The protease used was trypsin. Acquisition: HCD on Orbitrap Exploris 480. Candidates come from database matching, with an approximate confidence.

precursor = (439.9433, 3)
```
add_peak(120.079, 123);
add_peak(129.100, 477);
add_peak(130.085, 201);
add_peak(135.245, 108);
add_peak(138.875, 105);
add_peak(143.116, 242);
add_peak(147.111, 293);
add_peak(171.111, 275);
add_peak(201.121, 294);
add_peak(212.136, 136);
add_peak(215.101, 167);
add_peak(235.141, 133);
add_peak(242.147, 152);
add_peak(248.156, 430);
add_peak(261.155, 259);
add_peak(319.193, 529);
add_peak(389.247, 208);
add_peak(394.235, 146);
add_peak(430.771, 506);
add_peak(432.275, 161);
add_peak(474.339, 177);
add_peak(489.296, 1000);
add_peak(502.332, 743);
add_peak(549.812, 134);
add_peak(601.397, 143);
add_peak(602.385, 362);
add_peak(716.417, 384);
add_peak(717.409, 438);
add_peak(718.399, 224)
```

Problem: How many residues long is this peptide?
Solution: 12 residues in total.

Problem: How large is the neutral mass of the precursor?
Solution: Applying (m/z − 1.00728) × 3 yields 1316.808 Da.

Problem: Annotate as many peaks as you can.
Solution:
147.111 y1
248.156 y2
319.193 y3
432.275 y4
489.296 y5
602.385 y6
717.409 y7
389.247 b3
502.332 b4
601.397 b5
716.417 b6
129.100 y1-H2O
130.085 y1-NH3
474.339 a4
143.116 internal-LG-CO
171.111 internal-LG
215.101 internal-VD
242.147 internal-GLA
261.155 internal-LF
120.079 immonium F

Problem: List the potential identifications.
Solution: KLFLVDLGLATK
Probability correct: 99%

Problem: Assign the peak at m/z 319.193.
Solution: The signal at m/z 319.193 is annotated y3: the last 3 residues (ATK), charge 1+.

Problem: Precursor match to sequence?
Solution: The theoretical value, m/z 439.9429, yields a relative error of +1.0 ppm.

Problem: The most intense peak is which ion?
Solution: The identity of the m/z 489.296 peak is y5: the last 5 residues (GLATK), charge 1+.

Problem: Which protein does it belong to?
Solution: non-specific serine/threonine protein kinase (AT9943_LOCUS10940, A0A7G2EPX0), residues 457 to 468 (shared; other genes: 1).